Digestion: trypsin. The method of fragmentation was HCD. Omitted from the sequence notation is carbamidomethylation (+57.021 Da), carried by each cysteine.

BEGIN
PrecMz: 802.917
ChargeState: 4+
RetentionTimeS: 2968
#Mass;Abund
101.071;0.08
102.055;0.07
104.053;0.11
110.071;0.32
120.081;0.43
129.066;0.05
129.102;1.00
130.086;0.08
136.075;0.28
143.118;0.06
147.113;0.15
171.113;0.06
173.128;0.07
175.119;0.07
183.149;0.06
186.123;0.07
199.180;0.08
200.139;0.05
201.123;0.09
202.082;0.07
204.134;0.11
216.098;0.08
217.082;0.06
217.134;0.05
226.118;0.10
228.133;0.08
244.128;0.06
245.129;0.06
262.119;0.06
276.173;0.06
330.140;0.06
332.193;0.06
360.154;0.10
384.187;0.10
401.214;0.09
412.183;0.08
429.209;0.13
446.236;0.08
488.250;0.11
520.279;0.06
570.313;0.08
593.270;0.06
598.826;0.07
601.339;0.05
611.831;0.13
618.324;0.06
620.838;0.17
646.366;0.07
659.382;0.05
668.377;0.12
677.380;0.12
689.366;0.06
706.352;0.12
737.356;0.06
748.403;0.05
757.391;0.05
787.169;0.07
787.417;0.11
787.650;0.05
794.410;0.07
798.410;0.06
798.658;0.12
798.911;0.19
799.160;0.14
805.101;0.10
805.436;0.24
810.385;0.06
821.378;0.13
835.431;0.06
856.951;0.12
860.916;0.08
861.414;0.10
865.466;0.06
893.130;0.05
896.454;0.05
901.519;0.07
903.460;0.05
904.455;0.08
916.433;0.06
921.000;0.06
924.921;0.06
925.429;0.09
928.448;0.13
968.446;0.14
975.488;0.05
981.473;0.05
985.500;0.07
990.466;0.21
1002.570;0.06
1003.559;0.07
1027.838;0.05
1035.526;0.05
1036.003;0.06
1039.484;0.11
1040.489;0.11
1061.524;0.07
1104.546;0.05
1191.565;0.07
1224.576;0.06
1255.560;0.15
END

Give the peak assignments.
147.113 y1 | 204.134 y2 | 332.193 y3 | 446.236 y4 | 593.270 y5 | 706.352 y6 | 821.378 y7 | 968.446 y8 | 1039.484 y9 | 1255.560 y11 | 928.448 y16(2+) | 276.173 b2 | 618.324 b5 | 689.366 b6 | 901.519 b8 | 1002.570 b9 | 570.313 b10(2+) | 620.838 b11(2+) | 677.380 b12(2+) | 856.951 b15(2+) | 921.000 b16(2+) | 129.102 y1-H2O | 130.086 y1-NH3 | 186.123 y2-H2O | 429.209 y4-NH3 | 904.455 y8-CH4SO | 975.488 y9-CH4SO | 1191.565 y11-CH4SO | 896.454 y16-CH4SO(2+) | 611.831 b11-H2O(2+) | 668.377 b12-H2O(2+) | 798.410 p-H2O(4+) | 798.658 p-NH3(4+) | 360.154 int PFD | 488.250 int PFDK | 101.071 Imm-Q | 102.055 Imm-E | 104.053 Imm-M | 110.071 Imm-H | 120.081 Imm-F | 798.911 p-NH3(4+) M+1 | 799.160 p-NH3(4+) M+2 | 1040.489 y9 M+1

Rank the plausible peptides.
KFNLDALVTHTLPFDKISEAFDLM[Oxidation]NQGK
Conf.: 99%
Runners-up: none found

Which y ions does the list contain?
y1, y2, y3, y4, y5, y6, y7, y8, y9, y11 and y16.

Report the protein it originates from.
All-trans-retinol dehydrogenase [NAD(+)] ADH4 (ADH4, P08319), residues 345 to 372.

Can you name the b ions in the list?
b2, b5, b6, b8, b9, b10, b11, b12, b15 and b16.

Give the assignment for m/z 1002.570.
m/z 1002.570 is assigned as b9, that is, the first 9 residues (KFNLDALVT), charge 1+.